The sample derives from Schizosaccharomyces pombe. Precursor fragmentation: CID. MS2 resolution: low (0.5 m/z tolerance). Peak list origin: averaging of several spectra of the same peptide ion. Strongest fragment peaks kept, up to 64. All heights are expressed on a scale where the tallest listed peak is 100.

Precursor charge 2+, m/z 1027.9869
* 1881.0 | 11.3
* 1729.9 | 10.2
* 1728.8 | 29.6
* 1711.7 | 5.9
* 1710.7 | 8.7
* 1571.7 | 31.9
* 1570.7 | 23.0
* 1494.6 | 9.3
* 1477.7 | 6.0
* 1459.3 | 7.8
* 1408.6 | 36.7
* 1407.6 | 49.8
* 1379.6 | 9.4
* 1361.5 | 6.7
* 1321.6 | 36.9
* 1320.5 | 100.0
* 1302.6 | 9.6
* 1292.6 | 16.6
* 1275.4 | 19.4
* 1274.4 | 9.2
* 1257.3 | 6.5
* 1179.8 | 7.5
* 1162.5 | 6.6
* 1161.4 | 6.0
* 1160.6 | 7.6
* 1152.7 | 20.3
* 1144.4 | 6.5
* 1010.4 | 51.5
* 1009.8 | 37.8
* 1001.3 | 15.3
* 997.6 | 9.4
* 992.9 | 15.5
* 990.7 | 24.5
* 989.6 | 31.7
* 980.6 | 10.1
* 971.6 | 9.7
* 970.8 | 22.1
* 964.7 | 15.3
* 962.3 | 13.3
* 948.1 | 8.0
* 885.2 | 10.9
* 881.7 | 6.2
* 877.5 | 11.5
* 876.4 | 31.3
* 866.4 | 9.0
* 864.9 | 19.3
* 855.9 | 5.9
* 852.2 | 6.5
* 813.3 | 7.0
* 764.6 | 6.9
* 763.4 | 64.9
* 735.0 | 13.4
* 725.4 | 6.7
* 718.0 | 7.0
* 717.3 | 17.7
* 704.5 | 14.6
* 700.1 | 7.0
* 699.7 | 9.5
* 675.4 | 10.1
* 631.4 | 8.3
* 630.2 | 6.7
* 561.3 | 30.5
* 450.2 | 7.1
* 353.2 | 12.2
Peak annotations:
ion	m/z
y5	561.3
y7 +SD	763.4
y8 +L	876.4
y9 +L	989.6
y10 +Y	1152.7
y12 +PA	1320.5
y13 +S	1407.6
y13++	704.5
y14 +Y	1570.7
y16 +GT	1728.8
y16++	864.9
y18++ +PD	970.8
b7	735.0
b12	1292.6
b13 +S	1379.6
b14 +D	1494.6
b18	1881.0
y12-H2O	1302.6
y16-H2O	1710.7
y16-H2O++	855.9
b6-H2O	630.2
b6-NH3	631.4
b7-H2O	717.3
b7-NH3	718.0
b9-H2O	885.2
b11-NH3	1162.5
b12-H2O	1274.4
b13-H2O	1361.5
b14-NH3	1477.7
y7 M+1	764.6
y8 M+1	877.5
y9 M+1	990.7
y12 M+1	1321.6
y13 M+1	1408.6
y16 M+1	1729.9
Suggested sequence: NPDGTYSPAYLLSDGSLER
Conf.: 99%
Molecular formula: C89H135N23O33; Calculated mass: 2053.9593 Da; Species: Schizosaccharomyces pombe; Order not shown by the fragments: P2-D3, G4-T5, P8-A9, G15-E18